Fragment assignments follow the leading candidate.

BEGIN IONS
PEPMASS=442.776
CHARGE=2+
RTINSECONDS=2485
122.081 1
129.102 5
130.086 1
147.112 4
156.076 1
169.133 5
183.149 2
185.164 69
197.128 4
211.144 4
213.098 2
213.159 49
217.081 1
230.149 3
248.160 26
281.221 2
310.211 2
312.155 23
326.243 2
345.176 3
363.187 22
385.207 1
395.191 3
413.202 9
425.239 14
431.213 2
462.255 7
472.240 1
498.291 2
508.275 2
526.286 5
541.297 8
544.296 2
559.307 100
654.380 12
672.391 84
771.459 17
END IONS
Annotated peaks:
147.112,y1
248.160,y2
363.187,y3
462.255,y4
559.307,y5
672.391,y6
771.459,y7
213.159,b2
326.243,b3
129.102,y1-H2O
130.086,y1-NH3
230.149,y2-H2O
345.176,y3-H2O
541.297,y5-H2O
654.380,y6-H2O
185.164,a2
169.133,internal PV-CO
183.149,internal LP-CO
197.128,internal PV
211.144,internal LP
217.081,internal DT
310.211,internal VLP
312.155,internal PVD
413.202,internal PVDT
425.239,internal LPVD
Call: IVLPVDTK
How sure: secure
Modified residues: none
Elemental formula: C41H73N9O12
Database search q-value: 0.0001
Neutral mass: 883.537 Da
Residues the ladder does not order: none

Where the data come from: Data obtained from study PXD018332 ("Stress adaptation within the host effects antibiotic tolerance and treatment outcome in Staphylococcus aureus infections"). The sample derives from Staphylococcus aureus. Sample conditions: extract: insoluble protein fraction, trypsin digest. Digest: trypsin. Spectra were acquired on Q Exactive.